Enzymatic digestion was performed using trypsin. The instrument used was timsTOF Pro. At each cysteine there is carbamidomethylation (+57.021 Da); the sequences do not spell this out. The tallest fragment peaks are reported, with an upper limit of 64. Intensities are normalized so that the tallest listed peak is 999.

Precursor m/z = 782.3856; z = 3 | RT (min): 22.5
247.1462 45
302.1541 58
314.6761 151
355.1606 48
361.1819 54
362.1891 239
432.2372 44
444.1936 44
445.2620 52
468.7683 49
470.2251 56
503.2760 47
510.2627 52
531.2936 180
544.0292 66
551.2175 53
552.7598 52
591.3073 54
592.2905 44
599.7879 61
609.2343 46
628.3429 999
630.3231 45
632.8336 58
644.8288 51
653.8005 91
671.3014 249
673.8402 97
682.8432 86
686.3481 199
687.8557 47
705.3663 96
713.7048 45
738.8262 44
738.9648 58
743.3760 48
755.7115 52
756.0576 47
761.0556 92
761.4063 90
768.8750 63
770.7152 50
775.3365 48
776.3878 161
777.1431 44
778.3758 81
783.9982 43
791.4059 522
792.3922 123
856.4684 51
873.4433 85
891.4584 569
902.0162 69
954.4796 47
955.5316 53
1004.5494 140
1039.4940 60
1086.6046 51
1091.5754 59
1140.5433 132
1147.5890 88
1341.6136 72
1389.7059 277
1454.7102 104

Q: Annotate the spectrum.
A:
  628.3429 y6
  891.4584 b8
  791.4059 y7
  1389.7059 b14-18
  671.3014 y13^2
  531.2936 y5
  776.3878 precursor-18^3
  314.6761 y6^2
  1004.5494 b9
  1140.5433 y10
  792.3922 b7
  1454.7102 y14
  705.3663 b6
  761.0556 precursor-64^3
  873.4433 b8-18
  1341.6136 y13
  768.8750 b15-18^2
  1039.4940 y9
  1091.5754 b10
  361.1819 y3
  591.3073 b5
  644.8288 b13-18^2

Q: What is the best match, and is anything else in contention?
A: {"KDLYANSVLSGGTTM[Oxidation]YPGIADR": 0.99}

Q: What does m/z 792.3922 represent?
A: The ion observed at m/z 792.3922 is b7. It represents the first 7 residues (KDLYANS), charge 1+.

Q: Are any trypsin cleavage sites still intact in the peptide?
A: Missed cleavages: 1; C-terminal to K1.